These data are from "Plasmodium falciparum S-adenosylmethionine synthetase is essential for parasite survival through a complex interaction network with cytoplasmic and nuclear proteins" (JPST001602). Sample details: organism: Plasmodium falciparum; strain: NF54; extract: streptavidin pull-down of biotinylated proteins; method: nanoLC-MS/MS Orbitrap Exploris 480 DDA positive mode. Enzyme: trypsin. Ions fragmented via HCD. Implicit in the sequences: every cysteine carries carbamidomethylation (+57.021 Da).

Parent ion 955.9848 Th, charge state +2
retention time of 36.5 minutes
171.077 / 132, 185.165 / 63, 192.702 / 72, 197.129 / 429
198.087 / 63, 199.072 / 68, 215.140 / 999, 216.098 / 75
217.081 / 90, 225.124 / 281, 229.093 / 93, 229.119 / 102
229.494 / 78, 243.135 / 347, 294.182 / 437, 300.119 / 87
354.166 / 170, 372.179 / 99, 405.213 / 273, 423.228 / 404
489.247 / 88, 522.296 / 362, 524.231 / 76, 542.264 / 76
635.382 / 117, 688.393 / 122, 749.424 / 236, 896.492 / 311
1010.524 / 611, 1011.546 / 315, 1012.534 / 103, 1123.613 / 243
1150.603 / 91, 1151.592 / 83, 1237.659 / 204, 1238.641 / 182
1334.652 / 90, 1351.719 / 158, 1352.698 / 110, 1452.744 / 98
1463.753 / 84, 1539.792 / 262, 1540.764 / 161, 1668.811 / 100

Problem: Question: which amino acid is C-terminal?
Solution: K (lysine).

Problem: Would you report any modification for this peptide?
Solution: Negative.

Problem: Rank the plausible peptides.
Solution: EIESTNNLNFNIVEFK
Assignment confidence: 99%

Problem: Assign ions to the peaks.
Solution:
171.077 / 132 unassigned, 185.165 / 63 unassigned, 192.702 / 72 unassigned, 197.129 / 429 unassigned
198.087 / 63 int(TN-H2O), 199.072 / 68 int(ES-H2O), 215.140 / 999 a2, 216.098 / 75 int(TN)
217.081 / 90 int(ES), 225.124 / 281 b2-H2O, 229.093 / 93 int(NN), 229.119 / 102 int(VE)
229.494 / 78 unassigned, 243.135 / 347 b2, 294.182 / 437 y2, 300.119 / 87 unassigned
354.166 / 170 b3-H2O, 372.179 / 99 b3, 405.213 / 273 y3-H2O, 423.228 / 404 y3
489.247 / 88 int(NLNF), 522.296 / 362 y4, 524.231 / 76 unassigned, 542.264 / 76 unassigned
635.382 / 117 y5, 688.393 / 122 unassigned, 749.424 / 236 y6, 896.492 / 311 y7
1010.524 / 611 y8, 1011.546 / 315 unassigned, 1012.534 / 103 unassigned, 1123.613 / 243 y9
1150.603 / 91 unassigned, 1151.592 / 83 unassigned, 1237.659 / 204 y10, 1238.641 / 182 unassigned
1334.652 / 90 y11-NH3, 1351.719 / 158 y11, 1352.698 / 110 unassigned, 1452.744 / 98 y12
1463.753 / 84 unassigned, 1539.792 / 262 y13, 1540.764 / 161 unassigned, 1668.811 / 100 y14

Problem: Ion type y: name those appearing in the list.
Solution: y2, y3, y4, y5, y6, y7, y8, y9, y10, y11, y12, y13 and y14.

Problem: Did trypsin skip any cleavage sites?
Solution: Zero.

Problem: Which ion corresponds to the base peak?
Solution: The peak at m/z 215.140 belongs to a2, i.e. the first 2 residues (EI), charge 1+, minus CO.

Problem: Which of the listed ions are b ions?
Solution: b2 and b3.